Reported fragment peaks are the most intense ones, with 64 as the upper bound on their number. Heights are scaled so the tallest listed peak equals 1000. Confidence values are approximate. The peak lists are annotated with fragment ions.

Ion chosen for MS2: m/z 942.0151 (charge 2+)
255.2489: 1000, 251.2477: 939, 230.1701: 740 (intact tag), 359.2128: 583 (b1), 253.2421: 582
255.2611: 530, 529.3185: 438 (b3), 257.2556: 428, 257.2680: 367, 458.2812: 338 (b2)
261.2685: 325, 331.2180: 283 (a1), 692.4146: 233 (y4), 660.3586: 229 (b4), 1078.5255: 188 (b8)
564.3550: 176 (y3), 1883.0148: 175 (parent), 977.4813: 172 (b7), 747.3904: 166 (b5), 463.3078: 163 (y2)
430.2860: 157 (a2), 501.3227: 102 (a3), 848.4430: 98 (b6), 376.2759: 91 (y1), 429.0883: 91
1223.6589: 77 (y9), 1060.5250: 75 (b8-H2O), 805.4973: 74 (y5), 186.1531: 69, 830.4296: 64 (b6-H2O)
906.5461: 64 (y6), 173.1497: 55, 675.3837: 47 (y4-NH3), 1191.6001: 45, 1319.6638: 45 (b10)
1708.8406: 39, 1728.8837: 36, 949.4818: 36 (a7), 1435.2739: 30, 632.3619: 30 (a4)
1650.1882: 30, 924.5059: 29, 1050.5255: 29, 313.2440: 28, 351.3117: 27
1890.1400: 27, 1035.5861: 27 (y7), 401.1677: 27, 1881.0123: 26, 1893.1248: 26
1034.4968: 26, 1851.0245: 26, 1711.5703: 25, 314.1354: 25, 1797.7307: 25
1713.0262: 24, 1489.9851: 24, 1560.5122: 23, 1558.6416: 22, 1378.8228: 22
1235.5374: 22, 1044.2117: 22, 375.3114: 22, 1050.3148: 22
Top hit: (tmt)-EVAMSTETIQTSK(tmt) (99%)
Mods: a TMT 6/10/11-plex tag on the N-terminus and a TMT 6/10/11-plex tag on K13
Chemical formula: C74[13C]8H141N17[15N]2O28S
Monoisotopic mass: 1882.0123 Da
Explained intensity: 49%
Bonds covered: 12 of 12
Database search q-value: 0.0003
Order taken from the database: none

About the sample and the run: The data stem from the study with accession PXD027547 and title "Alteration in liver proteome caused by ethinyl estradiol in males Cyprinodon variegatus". Source organism: Cyprinodon variegatus. The sample: run type: fraction series; material: liver; sex: male; TMT mix: 5 ethinyl estradiol 100 ng/L pools and 5 solvent control (DMSO) pools; time: 7 days exposure. The proteins underwent trypsin digestion. The peptides were measured on LTQ Orbitrap Elite.